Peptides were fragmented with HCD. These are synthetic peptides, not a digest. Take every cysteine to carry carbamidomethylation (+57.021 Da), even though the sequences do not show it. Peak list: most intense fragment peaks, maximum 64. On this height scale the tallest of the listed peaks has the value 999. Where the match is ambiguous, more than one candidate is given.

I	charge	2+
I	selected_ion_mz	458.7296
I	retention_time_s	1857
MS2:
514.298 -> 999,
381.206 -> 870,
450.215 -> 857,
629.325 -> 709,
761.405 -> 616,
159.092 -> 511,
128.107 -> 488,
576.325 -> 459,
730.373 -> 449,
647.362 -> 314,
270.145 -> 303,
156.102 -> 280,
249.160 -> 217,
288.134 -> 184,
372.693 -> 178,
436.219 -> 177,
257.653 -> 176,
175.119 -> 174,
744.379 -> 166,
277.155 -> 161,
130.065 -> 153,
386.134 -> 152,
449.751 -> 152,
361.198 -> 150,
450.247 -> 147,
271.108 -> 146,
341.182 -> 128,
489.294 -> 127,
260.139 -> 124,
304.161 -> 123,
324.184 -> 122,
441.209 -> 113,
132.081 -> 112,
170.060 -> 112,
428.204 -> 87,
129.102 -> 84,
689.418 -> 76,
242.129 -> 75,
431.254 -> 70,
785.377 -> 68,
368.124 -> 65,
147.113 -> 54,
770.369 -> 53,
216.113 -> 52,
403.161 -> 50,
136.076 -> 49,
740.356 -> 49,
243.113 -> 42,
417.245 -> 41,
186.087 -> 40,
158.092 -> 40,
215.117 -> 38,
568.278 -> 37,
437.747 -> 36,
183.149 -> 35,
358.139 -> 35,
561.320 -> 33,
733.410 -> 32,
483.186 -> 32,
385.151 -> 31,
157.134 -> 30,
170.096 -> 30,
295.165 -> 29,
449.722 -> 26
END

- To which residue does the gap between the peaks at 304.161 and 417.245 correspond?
  Difference 113.084, in line with leucine or isoleucine (L/I) (residue mass 113.084).

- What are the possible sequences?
  WTDPIER
Certainty: 99%
Could also be: n/a

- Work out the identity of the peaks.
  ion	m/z
y1-NH3	158.09
immonium W	159.09
y1	175.12
y4^2	257.65
a2	260.14
b2	288.13
y2	304.16
b3-H2O	385.15
b3	403.16
y3	417.25
precursor-H2O^2	449.72
precursor-NH3^2	450.22
y4	514.30
y5	629.33
y6	730.37

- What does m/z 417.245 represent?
  m/z 417.245 = y3; the last 3 residues (IER), charge 1+.

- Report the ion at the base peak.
  The peak at m/z 514.298 comes from y4, that is, the last 4 residues (PIER), charge 1+.

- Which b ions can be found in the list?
  b2 and b3.

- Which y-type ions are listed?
  y1, y2, y3, y4, y5 and y6.